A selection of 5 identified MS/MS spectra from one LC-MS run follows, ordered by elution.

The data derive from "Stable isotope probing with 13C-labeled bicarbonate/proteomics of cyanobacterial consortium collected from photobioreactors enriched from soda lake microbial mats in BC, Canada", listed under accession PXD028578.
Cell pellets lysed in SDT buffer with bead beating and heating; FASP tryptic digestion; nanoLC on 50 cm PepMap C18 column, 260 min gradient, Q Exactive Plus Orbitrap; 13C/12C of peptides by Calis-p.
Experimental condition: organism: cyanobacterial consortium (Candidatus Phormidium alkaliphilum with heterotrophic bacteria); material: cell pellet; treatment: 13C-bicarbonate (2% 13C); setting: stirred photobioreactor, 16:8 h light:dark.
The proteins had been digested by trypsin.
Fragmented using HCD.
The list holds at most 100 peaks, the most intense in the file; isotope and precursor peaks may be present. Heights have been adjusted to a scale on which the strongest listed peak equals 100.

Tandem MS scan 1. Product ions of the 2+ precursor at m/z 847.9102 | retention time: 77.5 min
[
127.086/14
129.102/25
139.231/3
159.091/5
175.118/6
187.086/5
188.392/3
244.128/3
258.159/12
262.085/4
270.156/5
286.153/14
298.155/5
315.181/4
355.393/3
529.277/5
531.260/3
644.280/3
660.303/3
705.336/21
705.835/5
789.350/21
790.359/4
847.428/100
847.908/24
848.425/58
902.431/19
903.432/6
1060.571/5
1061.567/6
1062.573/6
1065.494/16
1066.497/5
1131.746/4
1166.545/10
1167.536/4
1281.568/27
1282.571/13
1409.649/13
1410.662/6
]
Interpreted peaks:
175.118: y1+ +R
531.260: y5+
660.303: y6+ +E
789.350: y7+ +E
902.431: y8+ +L
1065.494: y9+ +Y
1166.545: y10+ +T
1281.568: y11+ +D
1409.649: y12+ +K
705.336: y12++
286.153: b2+ +VW
529.277: b4+ +KD
258.159: a2+
847.908: precursor++
244.128: internal KD
315.181: internal WK
159.091: imm. W
705.835: y12++ isotope
790.359: y7+ isotope
903.432: y8+ isotope
1066.497: y9+ isotope
1282.571: y11+ isotope
1410.662: y12+ isotope
Likeliest peptide: VWKDTYLEENQGGR (99%)
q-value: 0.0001

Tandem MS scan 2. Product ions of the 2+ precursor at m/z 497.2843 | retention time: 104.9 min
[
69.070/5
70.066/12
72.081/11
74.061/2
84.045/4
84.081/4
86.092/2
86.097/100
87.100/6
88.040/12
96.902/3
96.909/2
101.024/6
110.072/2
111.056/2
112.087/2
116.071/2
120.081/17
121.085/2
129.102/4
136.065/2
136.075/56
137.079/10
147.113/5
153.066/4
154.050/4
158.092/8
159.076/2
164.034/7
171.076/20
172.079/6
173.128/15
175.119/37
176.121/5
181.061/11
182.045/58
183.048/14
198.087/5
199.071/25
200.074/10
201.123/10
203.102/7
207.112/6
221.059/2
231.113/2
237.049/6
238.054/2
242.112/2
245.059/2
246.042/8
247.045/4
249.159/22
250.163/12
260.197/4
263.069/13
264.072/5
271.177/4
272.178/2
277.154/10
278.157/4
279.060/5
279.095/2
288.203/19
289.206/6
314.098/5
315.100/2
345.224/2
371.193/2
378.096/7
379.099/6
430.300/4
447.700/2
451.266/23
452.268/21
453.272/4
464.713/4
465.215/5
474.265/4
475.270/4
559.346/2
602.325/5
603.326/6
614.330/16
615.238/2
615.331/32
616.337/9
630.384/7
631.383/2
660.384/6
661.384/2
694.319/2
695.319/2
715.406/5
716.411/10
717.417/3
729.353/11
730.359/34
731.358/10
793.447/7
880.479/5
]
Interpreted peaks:
147.113: y1+ +K
260.197: y2+ +I
430.300: y4+ +GL
559.346: y5+ +E
630.384: y6+ +A
793.447: y7+ +Y
880.479: y8+ +S
201.123: b2+ +IS
129.102: y1-H2O+
173.128: a2+
371.193: internal AEGL
84.045: imm. E-H2O
84.081: imm. K-NH3
86.097: imm. L/I
136.075: imm. Y
87.100: imm. L/I isotope
137.079: imm. Y isotope
631.383: y6+ isotope
Likeliest peptide: ISYAEGLIK (99%)
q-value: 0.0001
Probable co-eluting peptide: DM(+15.99)DYYLR [z=2] - y1+ 175.119, b2+ 263.069, y2+ 288.203, b3+ 378.096, y3+ 451.266, y4+ 614.330, y5+ 729.353

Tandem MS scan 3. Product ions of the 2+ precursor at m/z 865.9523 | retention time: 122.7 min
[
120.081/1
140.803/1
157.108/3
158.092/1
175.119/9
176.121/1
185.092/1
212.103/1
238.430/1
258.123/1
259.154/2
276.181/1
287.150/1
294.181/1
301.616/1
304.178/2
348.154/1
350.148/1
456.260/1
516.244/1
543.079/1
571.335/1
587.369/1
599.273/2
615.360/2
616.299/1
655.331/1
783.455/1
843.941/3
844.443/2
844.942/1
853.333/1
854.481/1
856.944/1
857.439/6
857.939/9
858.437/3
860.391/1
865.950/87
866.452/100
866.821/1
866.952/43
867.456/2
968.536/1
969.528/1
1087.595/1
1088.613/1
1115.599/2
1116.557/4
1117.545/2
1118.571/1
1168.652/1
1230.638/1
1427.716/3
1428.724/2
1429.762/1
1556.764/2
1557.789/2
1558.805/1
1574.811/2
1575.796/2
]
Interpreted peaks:
175.119: y1+ +R
616.299: y5+
1116.557: y10+
1574.811: y14+
304.178: b2+ +RF
615.360: b5+ +PTL
783.455: b7+ +PA
854.481: b8+ +A
968.536: b9+ +N
1115.599: b10+ +F
1427.716: b13+ +PNT
1556.764: b14+ +E
157.108: y1-H2O+
158.092: y1-NH3+
599.273: y5-NH3+
860.391: y7-NH3+
1557.789: y14-NH3+
287.150: b2-NH3+
655.331: b12-NH3++
276.181: a2+
587.369: a5+
856.944: precursor-H2O++
857.439: precursor-NH3++
865.950: precursor++
212.103: internal PN
120.081: imm. F
176.121: y1+ isotope
857.939: precursor-NH3++ isotope
858.437: precursor-NH3++ 2nd isotope
866.452: precursor++ isotope
866.952: precursor++ 2nd isotope
867.456: precursor++ 3rd isotope
1428.724: b13+ isotope
1558.805: y14-NH3+ isotope
Likeliest peptide: RFPTLPAANFPNTER (99%)
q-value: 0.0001

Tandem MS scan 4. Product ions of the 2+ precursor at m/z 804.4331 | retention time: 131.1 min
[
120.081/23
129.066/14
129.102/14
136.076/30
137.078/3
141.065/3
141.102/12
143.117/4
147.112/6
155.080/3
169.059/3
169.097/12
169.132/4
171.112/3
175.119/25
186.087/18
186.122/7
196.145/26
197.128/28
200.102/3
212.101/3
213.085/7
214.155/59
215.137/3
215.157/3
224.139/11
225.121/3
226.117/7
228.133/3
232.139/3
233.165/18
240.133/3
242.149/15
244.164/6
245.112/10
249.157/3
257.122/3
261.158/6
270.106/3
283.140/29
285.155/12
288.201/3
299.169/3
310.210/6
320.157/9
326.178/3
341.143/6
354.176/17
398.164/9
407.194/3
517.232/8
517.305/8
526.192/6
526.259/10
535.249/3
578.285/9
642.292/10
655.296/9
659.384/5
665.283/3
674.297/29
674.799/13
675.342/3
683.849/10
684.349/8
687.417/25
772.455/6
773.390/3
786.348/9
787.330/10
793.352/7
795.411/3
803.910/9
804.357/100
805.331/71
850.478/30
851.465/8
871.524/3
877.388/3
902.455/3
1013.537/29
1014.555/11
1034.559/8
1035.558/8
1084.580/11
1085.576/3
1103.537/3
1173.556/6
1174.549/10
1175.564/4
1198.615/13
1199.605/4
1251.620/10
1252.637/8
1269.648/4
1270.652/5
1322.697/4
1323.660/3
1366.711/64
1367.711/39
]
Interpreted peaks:
175.119: y1+ +R
288.201: y2+ +L
517.305: y4+ +QT
687.417: y6+ +GI
850.478: y7+ +Y
1013.537: y8+ +Y
1084.580: y9+ +A
1198.615: y10+ +N
1269.648: y11+ +A
1366.711: y12+ +P
683.849: y12++
242.149: b2+ +QI
1251.620: y11-H2O+
675.342: y12-NH3++
224.139: b2-H2O+
225.121: b2-NH3+
578.285: b6-NH3+
214.155: a2+
795.411: precursor-H2O++
257.122: internal ANA
283.140: internal PAN
299.169: internal GIQ
354.176: internal PANA
136.076: imm. Y
137.078: imm. Y isotope
215.157: a2+ isotope
684.349: y12++ isotope
1085.576: y9+ isotope
1270.652: y11+ isotope
1367.711: y12+ isotope
Likeliest peptide: QIPANAYYGIQTLR (99%)
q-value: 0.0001

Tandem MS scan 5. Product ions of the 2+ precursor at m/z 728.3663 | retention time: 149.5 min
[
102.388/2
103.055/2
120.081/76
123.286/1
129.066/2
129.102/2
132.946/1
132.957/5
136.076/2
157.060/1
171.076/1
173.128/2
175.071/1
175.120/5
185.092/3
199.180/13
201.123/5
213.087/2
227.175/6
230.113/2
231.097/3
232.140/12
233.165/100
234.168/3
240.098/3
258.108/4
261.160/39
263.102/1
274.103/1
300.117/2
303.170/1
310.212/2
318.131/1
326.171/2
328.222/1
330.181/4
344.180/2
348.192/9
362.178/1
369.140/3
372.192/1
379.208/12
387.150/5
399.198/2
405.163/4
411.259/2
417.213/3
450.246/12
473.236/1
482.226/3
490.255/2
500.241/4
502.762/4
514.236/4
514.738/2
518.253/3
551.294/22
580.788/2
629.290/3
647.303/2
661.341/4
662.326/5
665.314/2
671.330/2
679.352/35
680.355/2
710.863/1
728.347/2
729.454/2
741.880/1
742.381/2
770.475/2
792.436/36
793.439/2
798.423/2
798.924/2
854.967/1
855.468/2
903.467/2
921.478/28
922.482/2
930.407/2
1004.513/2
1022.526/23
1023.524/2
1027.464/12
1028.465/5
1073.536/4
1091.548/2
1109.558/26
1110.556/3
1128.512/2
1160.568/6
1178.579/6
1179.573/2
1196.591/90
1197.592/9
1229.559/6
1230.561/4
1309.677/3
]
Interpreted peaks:
175.120: y1+ +R
671.330: y4+ +WFY
930.407: y7+ +SGD
1027.464: y8+ +P
514.236: y8++
1128.512: y9+ +T
1229.559: y10+ +T
227.175: b2+ +II
328.222: b3+ +T
310.212: b3-H2O+
411.259: b4-H2O+
199.180: a2+
120.081: imm. F
136.076: imm. Y
514.738: y8++ isotope
1028.465: y8+ isotope
1230.561: y10+ isotope
Likeliest peptide: IITTPSGDWFYR (99%)
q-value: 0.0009
Probable co-eluting peptide: FLSSTEIQTAFGR [z=2] - y2+ 232.140, b2+ 261.160, b3+ 348.192, y3+ 379.208, y4+ 450.246, y5+ 551.294, b6+ 665.314, y6+ 679.352, y7+ 792.436, y8+ 921.478, y9+ 1022.526, y10+ 1109.558, y11+ 1196.591, y12+ 1309.677